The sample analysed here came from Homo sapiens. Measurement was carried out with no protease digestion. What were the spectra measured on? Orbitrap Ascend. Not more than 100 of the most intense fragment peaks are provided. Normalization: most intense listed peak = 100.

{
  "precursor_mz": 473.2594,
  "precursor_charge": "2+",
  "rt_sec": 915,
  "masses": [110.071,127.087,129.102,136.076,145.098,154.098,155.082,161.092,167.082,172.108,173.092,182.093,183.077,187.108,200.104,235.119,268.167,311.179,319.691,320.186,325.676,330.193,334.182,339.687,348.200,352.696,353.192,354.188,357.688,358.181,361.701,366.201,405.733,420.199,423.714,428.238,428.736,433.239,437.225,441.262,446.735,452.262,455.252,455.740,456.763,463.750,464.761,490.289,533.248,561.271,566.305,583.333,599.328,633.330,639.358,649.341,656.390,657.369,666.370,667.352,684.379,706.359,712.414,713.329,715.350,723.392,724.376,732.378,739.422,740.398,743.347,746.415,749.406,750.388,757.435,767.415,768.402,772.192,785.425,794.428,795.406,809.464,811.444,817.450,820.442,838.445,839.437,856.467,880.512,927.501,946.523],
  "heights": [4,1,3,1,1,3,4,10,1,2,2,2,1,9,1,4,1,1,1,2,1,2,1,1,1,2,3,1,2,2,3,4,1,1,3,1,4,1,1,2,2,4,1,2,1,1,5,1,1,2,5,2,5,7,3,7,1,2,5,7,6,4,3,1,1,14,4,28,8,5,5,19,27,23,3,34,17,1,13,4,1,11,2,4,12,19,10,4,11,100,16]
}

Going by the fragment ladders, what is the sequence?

Given a precursor m/z of 473.2594 and a charge of 2+, the neutral mass equals 944.504 Da.

y series, C-terminal residue first, counted from water plus a proton (19.018):
y2 161.092: +142.074 = a mass that would fit A + A
y ion 633.330: +472.238 = a gap, left open
y ion 746.415: +113.085 = L/I
y ion 817.450: +71.035 = A
MH+ exceeds the last y ion by 128.06, corresponding to Q

b-ion series, N-terminus onward, starting at 1.007 (a proton):
b2 200.104: +199.097 = a gap consistent with A + Q
b ion 583.333: +383.229 = a gap, left open
b ion 684.379: +101.046 = T
b ion 785.425: +101.046 = T
b ion 856.467: +71.042 = A
Last b ion to whole peptide (MH+, less water): 71.03 = A

Joining the ladders at b 583.333 and y 633.330: 270.14 = a gap consistent with N + R

Combined: QAL[gap 270.14]TTAA. These steps give only the mass of each gap. Leu and Ile weigh the same, so both are written L.

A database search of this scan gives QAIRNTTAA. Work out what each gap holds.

270.14 = RN (calculated 270.144)
The whole peptide comes to 944.504 Da, against 944.504 measured.

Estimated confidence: 0.99
Identified fragments: 161.092: y2 | 633.330: y6 | 746.415: y7 | 817.450: y8 | 200.104: b2 | 583.333: b5 | 684.379: b6 | 785.425: b7 | 856.467: b8 | 428.736: b8(2+) | 182.093: b2-18 | 183.077: b2-17 | 452.262: b4-17 | 566.305: b5-17 | 666.370: b6-18 | 667.352: b6-17 | 334.182: b6-17(2+) | 767.415: b7-18 | 768.402: b7-17 | 838.445: b8-18 | 839.437: b8-17 | 172.108: a2 | 757.435: a7